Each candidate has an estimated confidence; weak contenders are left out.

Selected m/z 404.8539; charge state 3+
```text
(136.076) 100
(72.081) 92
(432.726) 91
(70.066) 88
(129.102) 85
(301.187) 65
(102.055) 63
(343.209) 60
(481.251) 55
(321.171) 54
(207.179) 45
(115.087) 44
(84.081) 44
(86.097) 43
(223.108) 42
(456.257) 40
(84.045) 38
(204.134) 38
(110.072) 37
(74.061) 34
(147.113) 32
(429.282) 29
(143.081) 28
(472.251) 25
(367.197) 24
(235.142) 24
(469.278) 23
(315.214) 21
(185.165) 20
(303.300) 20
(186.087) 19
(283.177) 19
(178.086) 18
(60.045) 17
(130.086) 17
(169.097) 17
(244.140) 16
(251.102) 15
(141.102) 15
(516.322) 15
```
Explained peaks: 147.113 [y1+]; 74.061 [y1++]; 204.134 [y2+]; 367.197 [y3+]; 244.140 [b2+]; 343.209 [b3+]; 472.251 [b4+]; 129.102 [y1-H2O+]; 130.086 [y1-NH3+]; 315.214 [a3+]; 60.045 [imm. S]; 72.081 [imm. V]; 84.045 [imm. E-H2O]; 84.081 [imm. K-NH3]; 102.055 [imm. E]; 136.076 [imm. Y]
Leading candidate: RSVEGSDDYGK (very high)
Modified residues: none
Chemical formula: C49H77N15O21
Theoretical neutral mass: 1211.5418 Da
Precursor error: -1.6 ppm
Backbone bonds with an ion: 6 of 10
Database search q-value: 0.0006
Source protein: Cyclin-dependent kinase 12 (Cdk12, Q14AX6)
Residues: 152-162
Protein's organism: Mus musculus
Order not fixed by the main ion series: R1-S2, G5-D8

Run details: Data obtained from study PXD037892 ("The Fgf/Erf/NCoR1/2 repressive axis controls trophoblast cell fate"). Sampled organism(s): Mus musculus. Experimental condition: strain: TSGFP trophoblast stem cell line; material: trophoblast stem cells; genotype: Tbl1x-3xFlag overexpression; treatment: PD0325901; dose: 3 µM; extract: anti-FLAG co-immunoprecipitation of nuclear extract, on-bead digest; method: Q Exactive HF. Enzymatic digestion was performed using trypsin. Precursor fragmentation: HCD.